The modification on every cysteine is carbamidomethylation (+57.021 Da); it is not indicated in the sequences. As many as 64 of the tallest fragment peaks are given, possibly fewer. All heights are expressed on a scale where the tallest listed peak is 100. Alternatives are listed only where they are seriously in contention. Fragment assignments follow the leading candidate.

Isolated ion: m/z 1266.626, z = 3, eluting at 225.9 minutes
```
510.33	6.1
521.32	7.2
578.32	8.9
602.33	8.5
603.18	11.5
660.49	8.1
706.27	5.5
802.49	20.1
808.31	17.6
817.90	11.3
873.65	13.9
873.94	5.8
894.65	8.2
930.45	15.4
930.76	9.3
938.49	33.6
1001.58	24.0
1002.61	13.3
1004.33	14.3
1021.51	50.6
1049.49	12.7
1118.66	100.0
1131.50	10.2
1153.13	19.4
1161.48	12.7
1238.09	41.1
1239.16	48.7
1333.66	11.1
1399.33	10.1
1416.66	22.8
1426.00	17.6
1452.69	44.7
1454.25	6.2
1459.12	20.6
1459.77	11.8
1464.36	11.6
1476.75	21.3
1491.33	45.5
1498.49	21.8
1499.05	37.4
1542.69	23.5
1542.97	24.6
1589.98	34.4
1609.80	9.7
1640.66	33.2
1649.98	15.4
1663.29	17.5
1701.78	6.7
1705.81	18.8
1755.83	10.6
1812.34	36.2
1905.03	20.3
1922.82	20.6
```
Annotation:
- y4, 602.33
- y6 +SI, 802.49
- y7 +A, 873.65
- y19²⁺, 1049.49
- y28²⁺, 1491.33
- y32²⁺, 1705.81
- b11, 1161.48
- b14 +GPT, 1416.66
- b17 +GEV, 1701.78
- b26²⁺, 1333.66
- b30²⁺, 1499.05
- b31²⁺ +S, 1542.69
- b34²⁺ +IQW, 1755.83
- b35²⁺ +L, 1812.34
- b29-H2O²⁺, 1454.25
- b32-H2O²⁺, 1589.98
- y8 or b9, 930.45
- y9 or b10, 1001.58
- y26²⁺ or b27²⁺, 1399.33
- y27-H2O²⁺ or b28-H2O²⁺, 1426.00
Possible peptides:
#1 SEN[Deamidated]GLLTTIACGPTGEVNYALEGAVFMAGASIQWLR (likely, 70%)
#2 none of these (long shot, 30%)

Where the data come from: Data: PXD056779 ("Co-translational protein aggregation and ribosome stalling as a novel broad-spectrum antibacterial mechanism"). Organism(s): Escherichia coli. Experimental condition: material: cells. Proteolytic enzyme: trypsin. Tandem mass spectra were obtained on LTQ Orbitrap Elite. Fragments were measured at unit resolution, so match them within 0.5 m/z.